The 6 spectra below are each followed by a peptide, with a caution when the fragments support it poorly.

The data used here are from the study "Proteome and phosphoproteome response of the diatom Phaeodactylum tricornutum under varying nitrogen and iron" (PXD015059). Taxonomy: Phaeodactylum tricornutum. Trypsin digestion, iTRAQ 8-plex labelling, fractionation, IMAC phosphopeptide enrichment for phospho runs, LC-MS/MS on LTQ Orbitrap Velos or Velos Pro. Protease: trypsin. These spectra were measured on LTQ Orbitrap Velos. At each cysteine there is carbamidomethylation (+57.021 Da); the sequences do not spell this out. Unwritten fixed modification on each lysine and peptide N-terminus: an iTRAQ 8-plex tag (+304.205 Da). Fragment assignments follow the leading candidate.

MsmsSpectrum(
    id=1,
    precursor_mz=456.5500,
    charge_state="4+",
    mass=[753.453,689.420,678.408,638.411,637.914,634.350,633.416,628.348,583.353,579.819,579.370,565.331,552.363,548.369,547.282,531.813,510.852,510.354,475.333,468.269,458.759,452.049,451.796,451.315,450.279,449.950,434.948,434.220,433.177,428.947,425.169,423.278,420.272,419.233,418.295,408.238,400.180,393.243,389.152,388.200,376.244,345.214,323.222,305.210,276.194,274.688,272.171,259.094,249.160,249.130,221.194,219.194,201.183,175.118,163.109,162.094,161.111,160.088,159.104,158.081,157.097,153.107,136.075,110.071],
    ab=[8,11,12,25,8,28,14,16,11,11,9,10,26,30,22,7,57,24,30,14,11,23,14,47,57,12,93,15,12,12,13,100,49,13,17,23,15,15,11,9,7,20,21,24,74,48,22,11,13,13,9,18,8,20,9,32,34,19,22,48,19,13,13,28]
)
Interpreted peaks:
510.85: b4 2+
274.69: y2 2+
451.32: y1
548.37: y2
475.33: b3 2+
638.41: b7 2+
305.21: cleaved tag
452.05: prec-H2O 4+
418.30: b1
393.24: y5-H2O 2+
579.37: b6-NH3 2+
Candidate: IVKAPGTPK (55%); alternatively anything else (45%)

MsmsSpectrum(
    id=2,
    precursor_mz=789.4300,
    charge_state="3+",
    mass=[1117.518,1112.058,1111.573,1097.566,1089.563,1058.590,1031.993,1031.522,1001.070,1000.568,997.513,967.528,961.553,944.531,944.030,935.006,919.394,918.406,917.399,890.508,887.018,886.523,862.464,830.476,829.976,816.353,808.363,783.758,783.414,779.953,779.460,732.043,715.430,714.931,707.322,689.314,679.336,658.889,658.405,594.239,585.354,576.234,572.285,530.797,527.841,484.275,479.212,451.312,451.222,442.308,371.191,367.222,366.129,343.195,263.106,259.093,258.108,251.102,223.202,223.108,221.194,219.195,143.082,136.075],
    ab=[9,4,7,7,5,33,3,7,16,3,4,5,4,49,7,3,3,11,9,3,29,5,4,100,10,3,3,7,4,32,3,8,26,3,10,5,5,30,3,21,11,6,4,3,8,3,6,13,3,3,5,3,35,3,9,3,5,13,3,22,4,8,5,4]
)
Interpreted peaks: no assignments
Candidate: not identified

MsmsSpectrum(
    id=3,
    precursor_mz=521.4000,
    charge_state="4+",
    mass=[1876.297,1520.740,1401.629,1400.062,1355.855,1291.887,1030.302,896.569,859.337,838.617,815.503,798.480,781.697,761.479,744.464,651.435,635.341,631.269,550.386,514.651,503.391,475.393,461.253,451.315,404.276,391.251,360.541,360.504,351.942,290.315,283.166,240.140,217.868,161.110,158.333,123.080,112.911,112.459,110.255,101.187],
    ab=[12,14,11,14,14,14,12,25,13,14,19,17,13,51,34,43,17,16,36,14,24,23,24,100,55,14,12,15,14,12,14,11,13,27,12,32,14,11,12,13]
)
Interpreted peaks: no assignments
Candidate: unassigned

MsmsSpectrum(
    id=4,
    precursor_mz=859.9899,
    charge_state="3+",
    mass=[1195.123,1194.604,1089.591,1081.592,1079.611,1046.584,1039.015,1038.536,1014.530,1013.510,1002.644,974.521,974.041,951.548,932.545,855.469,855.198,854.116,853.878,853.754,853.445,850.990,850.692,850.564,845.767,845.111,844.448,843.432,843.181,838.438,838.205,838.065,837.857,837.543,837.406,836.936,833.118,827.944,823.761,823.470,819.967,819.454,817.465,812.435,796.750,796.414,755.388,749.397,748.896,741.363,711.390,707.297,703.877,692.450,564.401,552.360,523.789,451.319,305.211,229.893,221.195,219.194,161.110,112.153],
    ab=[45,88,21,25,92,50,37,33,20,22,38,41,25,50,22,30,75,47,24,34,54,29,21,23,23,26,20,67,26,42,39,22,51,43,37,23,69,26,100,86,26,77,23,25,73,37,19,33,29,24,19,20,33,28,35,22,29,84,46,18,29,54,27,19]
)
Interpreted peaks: no assignments
Candidate: unknown

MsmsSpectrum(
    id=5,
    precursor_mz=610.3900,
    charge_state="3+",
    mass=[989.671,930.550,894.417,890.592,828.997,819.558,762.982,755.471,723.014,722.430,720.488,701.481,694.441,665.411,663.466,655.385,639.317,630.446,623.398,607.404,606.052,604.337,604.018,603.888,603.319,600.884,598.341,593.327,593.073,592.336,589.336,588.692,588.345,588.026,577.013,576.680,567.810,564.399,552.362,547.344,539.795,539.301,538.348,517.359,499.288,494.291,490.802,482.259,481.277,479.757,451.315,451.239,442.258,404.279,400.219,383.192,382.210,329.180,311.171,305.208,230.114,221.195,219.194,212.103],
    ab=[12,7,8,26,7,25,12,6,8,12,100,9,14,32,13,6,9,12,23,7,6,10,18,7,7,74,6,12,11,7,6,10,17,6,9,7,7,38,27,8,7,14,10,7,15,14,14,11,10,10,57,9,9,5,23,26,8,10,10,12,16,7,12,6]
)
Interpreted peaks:
451.32: y1
552.36: y2
623.40: y3
490.80: b4 2+
547.34: b5 2+
603.89: b6 2+
Candidate: KGADLLATK (75%); alternatively anything else (25%)

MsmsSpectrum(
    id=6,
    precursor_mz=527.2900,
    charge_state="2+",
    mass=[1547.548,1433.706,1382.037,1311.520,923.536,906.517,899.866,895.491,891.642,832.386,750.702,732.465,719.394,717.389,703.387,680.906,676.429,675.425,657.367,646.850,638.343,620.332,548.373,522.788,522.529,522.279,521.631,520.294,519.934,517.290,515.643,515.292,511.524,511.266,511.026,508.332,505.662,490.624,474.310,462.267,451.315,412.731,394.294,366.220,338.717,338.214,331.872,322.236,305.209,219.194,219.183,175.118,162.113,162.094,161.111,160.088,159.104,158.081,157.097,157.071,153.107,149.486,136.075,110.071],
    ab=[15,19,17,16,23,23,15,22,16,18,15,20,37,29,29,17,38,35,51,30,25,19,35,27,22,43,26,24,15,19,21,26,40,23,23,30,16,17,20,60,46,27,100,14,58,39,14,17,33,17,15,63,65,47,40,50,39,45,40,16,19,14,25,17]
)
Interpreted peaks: no assignments
Candidate: not identified